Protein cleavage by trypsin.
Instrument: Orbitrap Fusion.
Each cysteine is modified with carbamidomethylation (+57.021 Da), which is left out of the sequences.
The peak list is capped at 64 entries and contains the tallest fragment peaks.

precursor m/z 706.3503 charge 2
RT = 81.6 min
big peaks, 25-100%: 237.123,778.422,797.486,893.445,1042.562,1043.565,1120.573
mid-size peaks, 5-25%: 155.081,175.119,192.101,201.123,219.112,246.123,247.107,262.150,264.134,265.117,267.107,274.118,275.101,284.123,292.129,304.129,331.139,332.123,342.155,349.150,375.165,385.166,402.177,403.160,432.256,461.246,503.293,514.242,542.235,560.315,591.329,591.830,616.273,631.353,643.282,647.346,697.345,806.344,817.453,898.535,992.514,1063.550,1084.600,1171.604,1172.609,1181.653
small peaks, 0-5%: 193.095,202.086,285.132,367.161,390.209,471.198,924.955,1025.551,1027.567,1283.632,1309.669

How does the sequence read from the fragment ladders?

Given a precursor m/z of 706.3503 and a charge of 2+, the neutral mass equals 1410.686 Da.

With water plus a proton (19.018) as the starting point, the y ladder from the C-terminus reads:
y1 175.119: +156.101 = R
y2 262.150: +87.031 = S
y4 432.256: +170.106 = a mass that would fit A + V, or G + L/I
y5 503.293: +71.037 = A
y6 631.353: +128.060 = Q
y7 778.422: +147.069 = F
y8 893.445: +115.023 = D
y9 992.514: +99.069 = V
y10 1063.550: +71.036 = A
y11 1120.573: +57.023 = G
y12 1283.632: +163.059 = Y
The whole peptide (MH+) lies 128.06 above the last y ion, matching Q

The b ladder begins at 1.007 (a proton) and is read from the N-terminus:
b2 292.129: +291.122 = a mass that would fit Q + Y
b3 349.150: +57.021 = G

Sequence with mass gaps: QYGAVDFQA[170.106]SR.

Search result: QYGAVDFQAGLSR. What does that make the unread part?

170.106: GL, 170.106 by calculation
Peptide mass: 1410.689 Da (calculated).

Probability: 99%
Fragment ions:
175.12  y1
201.12  internal-LS
262.15  y2
264.13  a2
274.12  b2-H2O
275.10  b2-NH3
292.13  b2
331.14  b3-H2O
332.12  b3-NH3
349.15  b3
402.18  b4-H2O
403.16  b4-NH3
432.26  y4
503.29  y5
616.27  b6-H2O
631.35  y6
697.35  precursor-H2O^2+
778.42  y7
893.45  y8
992.51  y9
1063.55  y10
1120.57  y11
1283.63  y12